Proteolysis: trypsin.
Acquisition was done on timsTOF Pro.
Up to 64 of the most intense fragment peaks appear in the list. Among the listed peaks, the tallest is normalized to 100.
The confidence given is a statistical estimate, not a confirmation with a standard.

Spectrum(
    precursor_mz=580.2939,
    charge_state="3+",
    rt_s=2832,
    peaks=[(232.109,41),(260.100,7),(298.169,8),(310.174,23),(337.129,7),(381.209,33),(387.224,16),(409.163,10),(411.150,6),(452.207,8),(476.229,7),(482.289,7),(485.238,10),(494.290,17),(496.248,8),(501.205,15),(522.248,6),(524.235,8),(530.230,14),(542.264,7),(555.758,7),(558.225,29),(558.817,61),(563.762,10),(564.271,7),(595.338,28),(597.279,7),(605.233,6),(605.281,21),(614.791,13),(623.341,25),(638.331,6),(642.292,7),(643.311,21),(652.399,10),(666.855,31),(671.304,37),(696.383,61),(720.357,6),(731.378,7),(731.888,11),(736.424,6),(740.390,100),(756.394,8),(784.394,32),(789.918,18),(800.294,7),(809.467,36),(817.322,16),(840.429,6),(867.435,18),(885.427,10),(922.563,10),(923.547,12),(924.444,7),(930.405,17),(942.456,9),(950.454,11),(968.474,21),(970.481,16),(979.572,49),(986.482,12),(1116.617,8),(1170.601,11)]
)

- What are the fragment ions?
  232.109 [a2], 260.100 [b2], 298.169 [y5++], 310.174 [y2], 381.209 [y3], 409.163 [b7++], 494.290 [y4], 501.205 [int. FSEH], 522.248 [b9++], 558.817 [y10++], 563.762 [b10-H2O++], 595.338 [y5], 605.233 [b5-H2O], 623.341 [y11++], 666.855 [y12++], 696.383 [y6], 731.378 [y13-H2O++], 740.390 [y13++], 789.918 [y14++], 809.467 [y7], 817.322 [b7], 922.563 [y8], 930.405 [b8], 979.572 [y9], 1116.617 [y10]

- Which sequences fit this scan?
  C[Carbamidomethyl]VFSEHGLLTTIAYK - secure

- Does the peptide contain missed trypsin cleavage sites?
  There are none.

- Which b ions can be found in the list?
  b2, b7, b8 and b9.

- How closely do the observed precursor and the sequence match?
  The m/z should be 580.2993 in theory, so the error is -9.3 ppm.